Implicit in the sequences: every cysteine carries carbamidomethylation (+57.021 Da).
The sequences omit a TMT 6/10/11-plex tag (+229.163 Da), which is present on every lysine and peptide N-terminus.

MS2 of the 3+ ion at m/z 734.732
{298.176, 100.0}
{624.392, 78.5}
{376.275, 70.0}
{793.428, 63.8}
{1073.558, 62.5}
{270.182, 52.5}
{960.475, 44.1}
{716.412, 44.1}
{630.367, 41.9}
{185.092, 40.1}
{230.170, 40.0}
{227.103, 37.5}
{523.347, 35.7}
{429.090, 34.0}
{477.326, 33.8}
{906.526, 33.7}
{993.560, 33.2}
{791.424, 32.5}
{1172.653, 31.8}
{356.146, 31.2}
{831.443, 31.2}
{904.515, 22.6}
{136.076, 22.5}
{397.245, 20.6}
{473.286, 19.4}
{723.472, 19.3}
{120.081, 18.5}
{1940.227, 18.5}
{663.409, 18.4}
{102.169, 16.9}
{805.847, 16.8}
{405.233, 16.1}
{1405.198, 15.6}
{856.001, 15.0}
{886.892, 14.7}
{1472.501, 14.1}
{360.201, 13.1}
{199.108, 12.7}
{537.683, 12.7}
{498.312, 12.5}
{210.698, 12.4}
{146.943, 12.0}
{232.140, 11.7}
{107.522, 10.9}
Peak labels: {"376.275": "y1 +K", "523.347": "y2 +F", "624.392": "y3 +T", "723.472": "y4 +V", "630.367": "b4", "793.428": "b5 +Y", "906.526": "b6 +L", "993.560": "b7 +S", "298.176": "internal-LSP", "356.146": "internal-PEE", "120.081": "F immonium", "136.076": "Y immonium", "230.170": "cleaved tag"}
Assignment: LASEYLSPEEMVTFK
Confidence: 0.99
Other contenders: none close
Formula: C95[13C]8H162N18[15N]2O30S | Monoisotopic mass: 2201.1696 Da | Explained intensity: 44% | Bond coverage: 8 of 14 | Organism: Rattus norvegicus

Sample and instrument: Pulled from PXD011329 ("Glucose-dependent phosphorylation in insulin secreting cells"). The sample was taken from Rattus norvegicus. Experimental condition: strain: INS-1E; material: cell lysate; medium: Krebs-Ringer bicarbonate HEPES buffer; multiplexed conditions: high glucose 16.7 mM and low glucose 2.5 mM at 5, 30 and 60 min. Proteolysis: trypsin. Recorded on LTQ Orbitrap Elite.